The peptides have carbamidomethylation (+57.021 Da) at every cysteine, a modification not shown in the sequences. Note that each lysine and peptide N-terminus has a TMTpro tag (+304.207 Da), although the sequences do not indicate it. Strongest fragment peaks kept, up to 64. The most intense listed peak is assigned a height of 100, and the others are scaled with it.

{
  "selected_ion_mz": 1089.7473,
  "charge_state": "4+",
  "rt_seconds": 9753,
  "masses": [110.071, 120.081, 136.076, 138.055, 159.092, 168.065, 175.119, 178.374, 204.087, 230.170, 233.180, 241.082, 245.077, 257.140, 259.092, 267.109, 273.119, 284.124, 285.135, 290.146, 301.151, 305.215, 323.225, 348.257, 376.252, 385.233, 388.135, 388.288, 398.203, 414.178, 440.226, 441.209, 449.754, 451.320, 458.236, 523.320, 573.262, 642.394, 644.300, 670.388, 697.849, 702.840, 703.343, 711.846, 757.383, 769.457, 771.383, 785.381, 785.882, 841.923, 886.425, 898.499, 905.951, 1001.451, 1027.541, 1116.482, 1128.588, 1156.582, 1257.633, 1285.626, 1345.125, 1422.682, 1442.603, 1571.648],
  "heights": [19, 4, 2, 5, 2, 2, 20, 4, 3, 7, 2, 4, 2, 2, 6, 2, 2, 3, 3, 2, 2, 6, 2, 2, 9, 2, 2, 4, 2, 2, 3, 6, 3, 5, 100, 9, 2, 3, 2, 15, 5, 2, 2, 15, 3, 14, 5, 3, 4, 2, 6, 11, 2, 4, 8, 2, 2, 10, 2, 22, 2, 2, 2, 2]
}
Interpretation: AFFVEEEEHFLQEAEKDEGAS[+79.9663]EDDELADPADR
Estimated probability: 0.99
Also possible: nothing close
Modified residues: phosphorylation on S21 | Elemental formula: C173[13C]14H278N41[15N]4O72P | Precursor error: +0.8 ppm | Matched intensity: 86% | Bonds covered: 21 of 31 | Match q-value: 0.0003 | Residues the ladder does not order: E13-E22, P29-A30
Fragment assignments: y1 = 175.119; y2 = 290.146; y4 = 458.236; y5 = 573.262; y6 = 644.300; y7 = 757.383; y8 = 886.425; y9 = 1001.451; y10 = 1116.482; b1 = 376.252; b2 = 523.320; b3 = 670.388; b4 = 769.457; b5 = 898.499; b6 = 1027.541; b7 = 1156.582; b8 = 1285.626; b9 = 1422.682; b9^2 = 711.846; b10^2 = 785.381; b11^2 = 841.923; b12^2 = 905.951; y2-17 = 273.119; y4-18 = 440.226; y4-17 = 441.209; y14-98 = 1442.603; y15-98 = 1571.648; y22-98^2 = 1345.125; b9-18^2 = 702.840; a1 = 348.257; a3 = 642.394; a7 = 1128.588; a8 = 1257.633; int EE-18 = 241.082; int DE = 245.077; int HF-28 = 257.140; int EE = 259.092; int EH = 267.109; int ADP = 284.124; int HF = 285.135; int EEE = 388.135; int EHF = 414.178; Imm-H = 110.071; Imm-F = 120.081; cleaved tag = 305.215; b9-18^2 13C = 703.343; b10^2 13C = 785.882

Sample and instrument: The sample material stems from Mus musculus. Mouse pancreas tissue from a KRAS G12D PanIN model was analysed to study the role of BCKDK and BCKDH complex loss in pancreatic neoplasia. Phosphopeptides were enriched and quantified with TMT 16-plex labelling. Sample details: material: pancreas tissue; extract: phosphopeptide enrichment (Fe-NTA). Cleavage enzyme: trypsin. For these measurements the instrument was Orbitrap Fusion Lumos and fragmentation was done by HCD.